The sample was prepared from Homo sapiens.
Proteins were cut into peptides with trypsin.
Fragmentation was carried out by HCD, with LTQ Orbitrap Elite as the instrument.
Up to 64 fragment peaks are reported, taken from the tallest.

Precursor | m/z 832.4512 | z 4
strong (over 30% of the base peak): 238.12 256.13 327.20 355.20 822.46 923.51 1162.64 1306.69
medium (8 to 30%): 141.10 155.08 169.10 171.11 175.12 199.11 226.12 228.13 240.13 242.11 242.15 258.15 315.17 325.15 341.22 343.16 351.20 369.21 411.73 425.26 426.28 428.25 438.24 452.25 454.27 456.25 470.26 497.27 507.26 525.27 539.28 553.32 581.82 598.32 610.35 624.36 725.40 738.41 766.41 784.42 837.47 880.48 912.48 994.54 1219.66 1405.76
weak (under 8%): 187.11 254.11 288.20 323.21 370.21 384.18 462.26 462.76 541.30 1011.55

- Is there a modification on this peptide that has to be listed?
  No reportable modification.

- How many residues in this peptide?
  A total of 35 residues.

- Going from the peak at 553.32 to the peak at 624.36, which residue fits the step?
  Peak-to-peak difference 71.04; matches alanine (A), residue mass 71.04.

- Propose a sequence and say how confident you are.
  SSPASLQLGAVSPGTLTPTGVVSGPAATPTAQHLR 0.90 or SSPALSQLGAVSPGTLTPTGVVSGPAATPTAQHLR 0.10

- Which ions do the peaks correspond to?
  822.46 y7 | 256.13 int SPA | 238.12 int SPA-H2O | 355.20 int AVSP | 1306.69 y13 | 923.51 y8 | 1162.64 y11 | 880.48 y18^2+ | 1219.66 y12 | 411.73 y7^2+ | 497.27 int PASLQ | 994.54 y9 | 169.10 int PA | 454.27 int PTGVV | 1405.76 y14 | 199.11 int TP | 369.21 int PASL | 171.11 int LG | 325.15 b4-H2O | 343.16 b4 | 341.22 int LGAV | 470.26 int PGTLT | 175.12 y1 | 155.08 int PG | 766.41 b8-H2O | 228.13 int GAV | 525.27 b6-H2O | 438.24 int PAATP | 425.26 y3 | 141.10 int PA-CO | 784.42 b8 | 242.15 int LQ | 725.40 y6 | 624.36 y5 | 539.28 int PAATPT | 315.17 a4 | 240.13 int PAA | 258.15 int AVS | 553.32 y4 | 242.11 int SPG | 912.48 b10 | 226.12 int GPA | 581.82 y11^2+ | 187.11 int VS | 370.21 int QLGA | 288.20 y2 | 1011.55 b11 | 462.76 y8^2+ iso1 | 254.11 b3-H2O | 462.26 y8^2+ | 541.30 int PTGVVS

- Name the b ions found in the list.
  b4, b8, b10 and b11.

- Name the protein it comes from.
  Transcriptional coactivator YAP1 (YAP1, P46937), residues 127 to 161.

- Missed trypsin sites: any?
  No missed cleavages.